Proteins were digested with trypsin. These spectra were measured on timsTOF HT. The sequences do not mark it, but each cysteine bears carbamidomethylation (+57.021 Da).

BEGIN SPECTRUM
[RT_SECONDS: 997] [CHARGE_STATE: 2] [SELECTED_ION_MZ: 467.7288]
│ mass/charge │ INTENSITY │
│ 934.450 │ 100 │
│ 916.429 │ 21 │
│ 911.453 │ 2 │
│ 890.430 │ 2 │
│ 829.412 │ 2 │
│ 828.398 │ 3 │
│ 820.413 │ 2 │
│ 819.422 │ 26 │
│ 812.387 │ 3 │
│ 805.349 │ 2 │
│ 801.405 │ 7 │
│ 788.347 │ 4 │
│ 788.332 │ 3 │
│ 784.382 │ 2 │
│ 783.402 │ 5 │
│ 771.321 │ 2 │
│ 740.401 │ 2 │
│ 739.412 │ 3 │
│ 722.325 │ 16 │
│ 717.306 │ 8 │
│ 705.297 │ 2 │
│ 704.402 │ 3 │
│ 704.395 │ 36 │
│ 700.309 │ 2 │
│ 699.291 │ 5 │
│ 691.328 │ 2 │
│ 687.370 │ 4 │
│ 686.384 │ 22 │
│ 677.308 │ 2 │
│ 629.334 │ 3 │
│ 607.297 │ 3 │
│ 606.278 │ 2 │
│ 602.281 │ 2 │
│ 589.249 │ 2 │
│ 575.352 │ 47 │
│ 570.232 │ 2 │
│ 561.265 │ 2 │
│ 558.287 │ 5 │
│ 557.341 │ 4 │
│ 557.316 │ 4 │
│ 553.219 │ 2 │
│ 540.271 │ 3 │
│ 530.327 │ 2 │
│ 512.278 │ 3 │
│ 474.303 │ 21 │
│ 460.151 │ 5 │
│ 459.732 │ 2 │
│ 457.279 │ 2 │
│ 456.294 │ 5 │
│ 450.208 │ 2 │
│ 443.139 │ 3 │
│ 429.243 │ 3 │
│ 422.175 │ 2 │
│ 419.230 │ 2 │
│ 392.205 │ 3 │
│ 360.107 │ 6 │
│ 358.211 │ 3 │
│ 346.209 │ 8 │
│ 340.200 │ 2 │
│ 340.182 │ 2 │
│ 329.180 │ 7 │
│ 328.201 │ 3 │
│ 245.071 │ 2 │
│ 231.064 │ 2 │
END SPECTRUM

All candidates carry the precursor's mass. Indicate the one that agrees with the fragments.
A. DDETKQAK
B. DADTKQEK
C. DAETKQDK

A, namely DDETKQAK. How many b and y ions does each candidate match? 10 for A, 2 for B and 2 for C.

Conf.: near certain, 99%
Ion assignments:
parent	934.450
y5	575.352
y6	704.395
y7	819.422
y6-H2O	686.384
y4	474.303
y3	346.209
b6	717.306
y3-NH3	329.180
y7-H2O	801.405
b3	360.107
b6-H2O	699.291
y4-H2O	456.294
y5-H2O	557.341
y6-NH3	687.370
b7	788.347
y3-H2O	328.201
int(TKQ)	358.211
int(TKQA)	429.243
b4-H2O	443.139
int(TKQ-H2O)	340.200
b5	589.249
b7-NH3	771.321
y4-NH3	457.279
b2	231.064